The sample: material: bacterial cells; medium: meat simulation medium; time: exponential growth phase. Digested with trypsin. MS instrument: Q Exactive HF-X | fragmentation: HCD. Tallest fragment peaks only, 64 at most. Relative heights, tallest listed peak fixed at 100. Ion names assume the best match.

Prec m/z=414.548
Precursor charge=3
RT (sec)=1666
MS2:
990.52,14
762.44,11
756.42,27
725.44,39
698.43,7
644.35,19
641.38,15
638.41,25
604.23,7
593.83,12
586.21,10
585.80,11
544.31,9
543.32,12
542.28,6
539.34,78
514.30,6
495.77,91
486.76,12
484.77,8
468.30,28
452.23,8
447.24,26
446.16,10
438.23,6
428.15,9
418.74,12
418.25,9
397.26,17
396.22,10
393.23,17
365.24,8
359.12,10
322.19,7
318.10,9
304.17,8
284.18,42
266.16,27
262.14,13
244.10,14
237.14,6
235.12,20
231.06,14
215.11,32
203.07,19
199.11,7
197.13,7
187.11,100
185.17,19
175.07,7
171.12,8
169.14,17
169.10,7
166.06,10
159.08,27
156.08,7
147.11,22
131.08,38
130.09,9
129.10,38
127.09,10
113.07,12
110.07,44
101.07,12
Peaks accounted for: [(539.34, "y5"), (110.07, "Imm-H"), (284.18, "y2"), (725.44, "y7"), (129.10, "y1-18"), (131.08, "a2"), (468.30, "y4"), (159.08, "b2"), (266.16, "y2-18"), (638.41, "y6"), (147.11, "y1"), (397.26, "y3"), (393.23, "int. AALH"), (418.74, "y8-17(2+)"), (101.07, "Imm-Q"), (585.80, "y11(2+)"), (446.16, "int. SDDQ"), (359.12, "int. DDQ"), (418.25, "y8-18(2+)"), (130.09, "y1-17"), (318.10, "int. SDD"), (484.77, "y9(2+)"), (604.23, "b6"), (322.19, "int. ALH"), (542.28, "y10(2+)")]
Best hit: ASDDQSVAALHK (confidence 0.99)
Monoisotopic mass: 1240.6048 Da; Share of listed intensity explained: 46%; Backbone bonds with an ion: 10 of 11; Protein: Acetolactate synthase AlsS (alsS, A0ABS7V238); Species: Leuconostoc gelidum; Measured neutral mass: 1240.622 Da; Order not shown by the fragments: D4-Q5